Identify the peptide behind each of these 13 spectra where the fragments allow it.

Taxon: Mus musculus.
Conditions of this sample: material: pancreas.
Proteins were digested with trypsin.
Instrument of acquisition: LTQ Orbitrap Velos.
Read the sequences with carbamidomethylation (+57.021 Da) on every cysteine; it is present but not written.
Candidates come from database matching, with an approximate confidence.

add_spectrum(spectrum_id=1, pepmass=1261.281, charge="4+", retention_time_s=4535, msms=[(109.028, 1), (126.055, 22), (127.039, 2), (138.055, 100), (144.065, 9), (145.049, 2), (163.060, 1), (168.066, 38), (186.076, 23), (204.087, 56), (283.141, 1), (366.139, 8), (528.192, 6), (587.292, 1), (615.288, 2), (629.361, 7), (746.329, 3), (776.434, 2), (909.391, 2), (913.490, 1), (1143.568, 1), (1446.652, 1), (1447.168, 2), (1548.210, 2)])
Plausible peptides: not identified

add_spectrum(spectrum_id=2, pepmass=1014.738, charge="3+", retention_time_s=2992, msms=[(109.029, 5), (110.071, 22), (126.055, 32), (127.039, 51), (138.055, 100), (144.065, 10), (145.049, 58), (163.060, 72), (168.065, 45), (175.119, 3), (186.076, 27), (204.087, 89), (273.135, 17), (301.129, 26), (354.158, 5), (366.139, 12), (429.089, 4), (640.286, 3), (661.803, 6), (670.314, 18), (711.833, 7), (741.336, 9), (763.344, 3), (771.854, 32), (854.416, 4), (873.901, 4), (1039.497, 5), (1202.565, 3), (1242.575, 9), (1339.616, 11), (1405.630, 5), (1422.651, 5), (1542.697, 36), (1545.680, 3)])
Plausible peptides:
1) HYAN(+1702.58)ITNGMYR (confidence 0.90)
Modified residues: an N-glycan of composition HexNAc2Hex8 on N4; Matched intensity: 64%; Cleavages seen: 6 of 10
Peak assignments: 110.071 -> immonium H, 138.055 -> HexNAc fragment oxonium, 144.065 -> HexNAc fragment oxonium, 168.065 -> HexNAc-2H2O oxonium, 175.119 -> y1, 186.076 -> HexNAc-H2O oxonium, 204.087 -> HexNAc oxonium, 273.135 -> a2, 301.129 -> b2, 354.158 -> b3-H2O, 366.139 -> HexHexNAc oxonium, 640.286 -> y5, 670.314 -> Y0++, 741.336 -> y6, 771.854 -> Y1++, 854.416 -> y7, 1039.497 -> y9, 1202.565 -> y10, 1339.616 -> Y0, 1542.697 -> Y1

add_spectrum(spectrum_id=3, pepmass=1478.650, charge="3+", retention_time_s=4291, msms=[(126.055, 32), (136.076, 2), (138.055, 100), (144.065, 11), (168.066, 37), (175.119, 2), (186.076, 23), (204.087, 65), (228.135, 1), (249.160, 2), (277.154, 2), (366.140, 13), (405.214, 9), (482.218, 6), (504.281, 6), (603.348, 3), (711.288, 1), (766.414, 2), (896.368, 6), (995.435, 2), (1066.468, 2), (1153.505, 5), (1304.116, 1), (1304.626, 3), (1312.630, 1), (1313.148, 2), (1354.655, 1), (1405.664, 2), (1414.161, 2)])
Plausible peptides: unassigned

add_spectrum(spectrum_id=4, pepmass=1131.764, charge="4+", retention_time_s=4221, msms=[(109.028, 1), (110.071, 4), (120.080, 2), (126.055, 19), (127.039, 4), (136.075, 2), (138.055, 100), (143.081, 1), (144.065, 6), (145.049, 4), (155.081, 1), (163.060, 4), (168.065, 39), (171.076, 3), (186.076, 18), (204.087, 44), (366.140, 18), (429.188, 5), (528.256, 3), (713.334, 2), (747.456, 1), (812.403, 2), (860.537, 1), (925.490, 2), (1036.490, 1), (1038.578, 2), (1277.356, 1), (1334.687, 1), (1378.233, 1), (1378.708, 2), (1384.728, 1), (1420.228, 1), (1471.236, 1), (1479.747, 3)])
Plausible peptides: not identified

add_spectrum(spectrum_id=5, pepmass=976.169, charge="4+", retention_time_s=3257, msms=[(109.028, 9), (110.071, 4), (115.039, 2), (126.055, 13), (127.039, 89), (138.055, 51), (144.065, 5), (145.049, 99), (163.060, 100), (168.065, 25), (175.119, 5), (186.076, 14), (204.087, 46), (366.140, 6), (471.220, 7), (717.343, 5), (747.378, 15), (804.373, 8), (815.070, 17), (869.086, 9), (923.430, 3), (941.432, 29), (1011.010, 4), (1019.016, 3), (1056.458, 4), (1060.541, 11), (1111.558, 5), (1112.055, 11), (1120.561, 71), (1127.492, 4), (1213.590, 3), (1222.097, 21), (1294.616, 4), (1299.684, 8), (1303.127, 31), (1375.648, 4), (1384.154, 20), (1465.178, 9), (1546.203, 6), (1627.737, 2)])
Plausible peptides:
1) ARN(+1864.63)ISGVVLADHSGSFHNR (confidence 0.90)
Modified residues: an N-glycan of composition HexNAc2Hex9 on N3; Matched intensity: 53%; Cleavages seen: 6 of 18
Peak assignments: 110.071 -> immonium H, 138.055 -> HexNAc fragment oxonium, 144.065 -> HexNAc fragment oxonium, 168.065 -> HexNAc-2H2O oxonium, 175.119 -> y1, 186.076 -> HexNAc-H2O oxonium, 204.087 -> HexNAc oxonium, 366.140 -> HexHexNAc oxonium, 471.220 -> y8++, 717.343 -> y6, 747.378 -> Y1+++, 804.373 -> y7, 815.070 -> Y2+++, 869.086 -> Y3+++, 923.430 -> y8-H2O, 941.432 -> y8, 1019.016 -> Y0++, 1056.458 -> y9, 1120.561 -> Y1++, 1127.492 -> y10, 1222.097 -> Y2++, 1303.127 -> Y3++, 1384.154 -> Y4++, 1465.178 -> Y5++

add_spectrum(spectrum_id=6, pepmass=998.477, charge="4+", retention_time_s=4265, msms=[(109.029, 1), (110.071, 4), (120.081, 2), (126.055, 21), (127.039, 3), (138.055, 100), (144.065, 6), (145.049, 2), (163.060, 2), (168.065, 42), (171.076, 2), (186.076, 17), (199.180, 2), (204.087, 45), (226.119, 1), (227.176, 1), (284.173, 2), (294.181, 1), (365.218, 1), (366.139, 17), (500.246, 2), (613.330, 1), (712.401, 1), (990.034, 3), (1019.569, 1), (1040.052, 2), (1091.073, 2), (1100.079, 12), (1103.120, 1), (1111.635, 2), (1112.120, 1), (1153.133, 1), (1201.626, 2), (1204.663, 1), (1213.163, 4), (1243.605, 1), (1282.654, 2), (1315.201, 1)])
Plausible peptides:
1) LLPPVAFNHTIGHIVLSEHK, glycosylated (about 1769 Da of glycan, composition uncertain) (confidence 0.90)
Peak assignments: 110.071 -> immonium H, 120.081 -> immonium F, 138.055 -> HexNAc fragment oxonium, 144.065 -> HexNAc fragment oxonium, 168.065 -> HexNAc-2H2O oxonium, 186.076 -> HexNAc-H2O oxonium, 199.180 -> a2, 204.087 -> HexNAc oxonium, 227.176 -> b2, 284.173 -> y2, 294.181 -> internal PPV, 365.218 -> internal PPVA, 366.139 -> HexHexNAc oxonium, 500.246 -> y4, 613.330 -> y5, 712.401 -> y6, 990.034 -> y18-NH3++, 1019.569 -> y9, 1111.635 -> Y0++, 1213.163 -> Y1++

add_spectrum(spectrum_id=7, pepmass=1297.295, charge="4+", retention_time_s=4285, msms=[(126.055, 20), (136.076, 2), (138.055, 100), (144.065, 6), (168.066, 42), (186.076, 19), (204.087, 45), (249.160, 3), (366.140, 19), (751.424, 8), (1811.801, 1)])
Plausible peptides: no peptide assigned

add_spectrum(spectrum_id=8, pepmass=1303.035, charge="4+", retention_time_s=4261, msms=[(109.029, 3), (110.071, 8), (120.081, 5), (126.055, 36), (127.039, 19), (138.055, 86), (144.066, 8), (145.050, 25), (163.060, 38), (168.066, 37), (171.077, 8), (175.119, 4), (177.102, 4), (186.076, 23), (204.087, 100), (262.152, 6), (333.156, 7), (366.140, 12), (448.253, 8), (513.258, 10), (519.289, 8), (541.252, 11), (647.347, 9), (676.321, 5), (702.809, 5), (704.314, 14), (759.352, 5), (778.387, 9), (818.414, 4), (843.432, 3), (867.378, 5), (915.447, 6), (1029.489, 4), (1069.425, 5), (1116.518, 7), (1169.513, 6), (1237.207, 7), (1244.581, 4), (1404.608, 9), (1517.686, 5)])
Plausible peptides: none found

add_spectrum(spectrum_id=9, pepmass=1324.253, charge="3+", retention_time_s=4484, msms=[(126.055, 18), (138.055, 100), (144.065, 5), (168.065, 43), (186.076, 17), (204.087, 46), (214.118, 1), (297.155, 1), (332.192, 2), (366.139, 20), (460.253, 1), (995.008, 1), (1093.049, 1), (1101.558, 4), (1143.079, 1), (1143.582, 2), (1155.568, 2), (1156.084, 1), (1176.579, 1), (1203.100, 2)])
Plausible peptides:
1) NVTFWGTPRPLCEALQGQK with an N-glycan of about 1769 Da, composition not settled (confidence 0.90)
Peak assignments: 138.055 -> HexNAc fragment oxonium, 144.065 -> HexNAc fragment oxonium, 168.065 -> HexNAc-2H2O oxonium, 186.076 -> HexNAc-H2O oxonium, 204.087 -> HexNAc oxonium, 214.118 -> b2, 297.155 -> b3-H2O, 332.192 -> y3, 366.139 -> HexHexNAc oxonium, 460.253 -> y4, 995.008 -> y17++, 1101.558 -> Y0++, 1143.582 -> y10, 1203.100 -> Y1++

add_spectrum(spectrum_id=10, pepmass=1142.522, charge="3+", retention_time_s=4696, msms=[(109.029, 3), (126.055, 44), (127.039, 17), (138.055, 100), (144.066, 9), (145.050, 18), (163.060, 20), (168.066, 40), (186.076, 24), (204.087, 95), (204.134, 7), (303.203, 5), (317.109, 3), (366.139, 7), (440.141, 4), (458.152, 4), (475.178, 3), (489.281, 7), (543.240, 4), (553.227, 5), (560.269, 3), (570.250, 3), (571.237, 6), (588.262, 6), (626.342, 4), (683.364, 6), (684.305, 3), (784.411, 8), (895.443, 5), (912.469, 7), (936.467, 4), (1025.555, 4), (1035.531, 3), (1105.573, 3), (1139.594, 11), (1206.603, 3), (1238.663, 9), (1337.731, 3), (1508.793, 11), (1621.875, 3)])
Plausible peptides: no reliable match

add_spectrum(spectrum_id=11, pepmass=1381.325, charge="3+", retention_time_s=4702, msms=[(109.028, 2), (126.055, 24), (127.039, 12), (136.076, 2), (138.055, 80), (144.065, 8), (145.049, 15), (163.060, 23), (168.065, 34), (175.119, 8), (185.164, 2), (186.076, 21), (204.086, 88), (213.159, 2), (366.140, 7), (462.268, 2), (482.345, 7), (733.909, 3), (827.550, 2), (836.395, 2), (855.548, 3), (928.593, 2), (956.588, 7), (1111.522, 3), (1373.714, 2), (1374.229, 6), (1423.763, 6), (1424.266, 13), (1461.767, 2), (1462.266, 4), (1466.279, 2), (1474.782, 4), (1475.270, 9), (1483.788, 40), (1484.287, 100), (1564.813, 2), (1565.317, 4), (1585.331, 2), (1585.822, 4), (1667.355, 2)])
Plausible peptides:
1) VILRPYLTPNNQGLYIFQGN(+1378.48)STVR (confidence 0.90)
Modified residues: an N-glycan of composition HexNAc2Hex6 on N20; Matched intensity: 76%; Cleavages seen: 7 of 23
Peak assignments: 136.076 -> immonium Y, 138.055 -> HexNAc fragment oxonium, 144.065 -> HexNAc fragment oxonium, 168.065 -> HexNAc-2H2O oxonium, 175.119 -> y1, 185.164 -> a2, 186.076 -> HexNAc-H2O oxonium, 204.086 -> HexNAc oxonium, 213.159 -> b2, 366.140 -> HexHexNAc oxonium, 462.268 -> y4, 482.345 -> b4, 733.909 -> b13++, 827.550 -> a7, 855.548 -> b7, 928.593 -> a8, 956.588 -> b8, 1483.788 -> Y1++, 1484.287 -> Y1++ 13C, 1585.331 -> Y2++, 1585.822 -> Y2++ 13C

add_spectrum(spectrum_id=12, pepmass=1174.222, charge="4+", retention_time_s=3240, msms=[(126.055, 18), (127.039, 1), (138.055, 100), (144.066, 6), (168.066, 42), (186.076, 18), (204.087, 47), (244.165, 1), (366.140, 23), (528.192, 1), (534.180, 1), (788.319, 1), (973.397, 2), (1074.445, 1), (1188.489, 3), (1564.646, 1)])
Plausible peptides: unidentified

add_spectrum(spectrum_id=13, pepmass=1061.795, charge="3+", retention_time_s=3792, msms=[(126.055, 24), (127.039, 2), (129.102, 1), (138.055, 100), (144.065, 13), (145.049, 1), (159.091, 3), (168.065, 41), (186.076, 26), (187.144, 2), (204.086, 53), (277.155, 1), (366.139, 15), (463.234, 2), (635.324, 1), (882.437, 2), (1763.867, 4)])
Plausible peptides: no confident match